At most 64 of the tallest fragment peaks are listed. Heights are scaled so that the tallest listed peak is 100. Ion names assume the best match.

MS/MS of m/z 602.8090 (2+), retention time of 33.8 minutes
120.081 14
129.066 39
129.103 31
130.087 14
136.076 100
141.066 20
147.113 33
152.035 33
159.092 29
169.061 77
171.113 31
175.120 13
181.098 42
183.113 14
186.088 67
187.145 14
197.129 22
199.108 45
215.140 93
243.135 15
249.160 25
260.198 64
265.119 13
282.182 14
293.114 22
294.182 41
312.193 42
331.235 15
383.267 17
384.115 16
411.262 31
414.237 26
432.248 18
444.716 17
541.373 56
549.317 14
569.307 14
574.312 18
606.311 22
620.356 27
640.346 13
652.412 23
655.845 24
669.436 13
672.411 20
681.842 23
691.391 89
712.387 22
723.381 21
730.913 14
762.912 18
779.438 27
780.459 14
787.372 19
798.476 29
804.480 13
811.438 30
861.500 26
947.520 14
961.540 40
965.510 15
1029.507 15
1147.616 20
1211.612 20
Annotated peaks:
mz,ion
175.120,y1 +R
549.317,y4 +FVQ
620.356,y5 +A
691.391,y6 +A
804.480,y7 +I
861.500,y8 +G
384.115,b4-NH3
120.081,imm F
Plausible peptides: {"GND[+57.0215]GIAAFVQR": "20%", "[+57.0215]-GNDGIAAFVQR": "15%"}
Measured neutral mass: 1203.603 Da

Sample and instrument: Proteolytic enzyme: trypsin. Mass spectrometer Orbitrap Fusion Lumos, fragmentation HCD.